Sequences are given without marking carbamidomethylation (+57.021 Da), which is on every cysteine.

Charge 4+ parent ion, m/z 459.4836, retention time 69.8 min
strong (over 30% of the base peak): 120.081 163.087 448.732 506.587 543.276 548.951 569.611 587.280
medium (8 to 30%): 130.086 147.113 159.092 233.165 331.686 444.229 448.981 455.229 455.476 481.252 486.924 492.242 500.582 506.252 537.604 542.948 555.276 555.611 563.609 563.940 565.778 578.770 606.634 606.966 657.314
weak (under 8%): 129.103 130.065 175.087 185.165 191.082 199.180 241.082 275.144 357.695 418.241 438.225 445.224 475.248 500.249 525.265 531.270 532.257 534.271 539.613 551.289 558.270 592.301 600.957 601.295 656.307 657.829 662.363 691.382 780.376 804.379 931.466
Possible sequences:
1) [Carbamyl]-FWTRNRPGDLMRDK (prob. 85%)
PTMs: carbamylation on the N-terminus | Precursor error: -0.2 ppm | Protein match: Pre-mRNA 3' end processing protein WDR33-like isoform X1 (LOC113492866, A0A7E5VDM2) | Species: Trichoplusia ni | Neutral mass: 1833.905 Da
Peak labels: 120.08: Imm-F, 129.10: y1-H2O, 130.09: y1-NH3, 147.11: y1, 159.09: Imm-W, 163.09: a1, 191.08: b1, 275.14: y4++, 331.69: y5++, 418.24: y3, 455.23: prec-NH3++++, 455.48: prec-NH3++++ 13C, 486.92: y12+++, 525.27: b12+++, 531.27: y4-H2O, 532.26: y4-NH3, 548.95: y13+++, 563.61: b13+++, 563.94: b13+++ 13C, 578.77: b9-NH3++, 587.28: b9++, 592.30: y10-H2O++, 662.36: y5, 931.47: y8

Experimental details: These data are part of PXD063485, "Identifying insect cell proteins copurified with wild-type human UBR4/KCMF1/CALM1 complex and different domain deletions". The sample was sourced from Trichoplusia ni. Sample conditions: strain: High Five cells; material: purified recombinant human UBR4/KCMF1/CALM1 complex with copurified insect proteins; extract: HisTrap affinity and size-exclusion purification. Cleavage enzyme: trypsin. Note that the data were acquired on Orbitrap Exploris 480 with HCD fragmentation.